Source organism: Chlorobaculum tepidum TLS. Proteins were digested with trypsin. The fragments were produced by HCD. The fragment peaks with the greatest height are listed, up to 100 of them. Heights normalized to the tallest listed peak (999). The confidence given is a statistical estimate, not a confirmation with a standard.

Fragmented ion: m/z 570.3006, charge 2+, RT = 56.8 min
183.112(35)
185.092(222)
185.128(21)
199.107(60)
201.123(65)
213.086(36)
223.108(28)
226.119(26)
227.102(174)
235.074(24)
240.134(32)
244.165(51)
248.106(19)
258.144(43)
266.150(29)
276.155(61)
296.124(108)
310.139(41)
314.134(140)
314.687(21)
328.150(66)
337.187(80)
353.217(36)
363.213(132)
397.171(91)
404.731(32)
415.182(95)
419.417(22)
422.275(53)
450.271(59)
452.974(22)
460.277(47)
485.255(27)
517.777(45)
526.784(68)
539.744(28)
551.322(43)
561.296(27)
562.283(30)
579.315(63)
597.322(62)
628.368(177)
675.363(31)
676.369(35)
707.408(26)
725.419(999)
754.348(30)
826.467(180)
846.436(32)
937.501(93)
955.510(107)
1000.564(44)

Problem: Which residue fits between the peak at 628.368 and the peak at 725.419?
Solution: Peak-to-peak difference 97.051; matches proline (P), residue mass 97.053.

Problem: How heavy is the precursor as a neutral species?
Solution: First m/z − 1.00728, then × 2: 1138.587 Da.

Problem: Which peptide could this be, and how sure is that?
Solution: SPETPPAAIEK
Confidence in the match: near certain

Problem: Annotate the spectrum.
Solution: 276.16: y_2, 460.28: y_4, 628.37: y_6, 314.69: y_6++, 725.42: y_7, 363.21: y_7++, 826.47: y_8, 955.51: y_9, 526.78: y_10++, 185.09: b_2, 314.13: b_3, 415.18: b_4, 258.14: y_2-H2O, 707.41: y_7-H2O, 404.73: y_8-H2O++, 937.50: y_9-H2O, 517.78: y_10-H2O++, 296.12: b_3-H2O, 397.17: b_4-H2O, 846.44: b_9-H2O, 561.30: precursor-H2O++, 185.13: internal AI, 199.11: internal TP, 227.10: internal PE, 240.13: internal PAA, 266.15: internal PPA, 310.14: internal PET-H2O, 328.15: internal PET, 337.19: internal PPAA, 353.22: internal PAAI, 450.27: internal PPAAI, 579.32: internal PPAAIE

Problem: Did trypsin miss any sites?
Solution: No site was missed.

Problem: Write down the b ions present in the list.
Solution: b2, b3 and b4.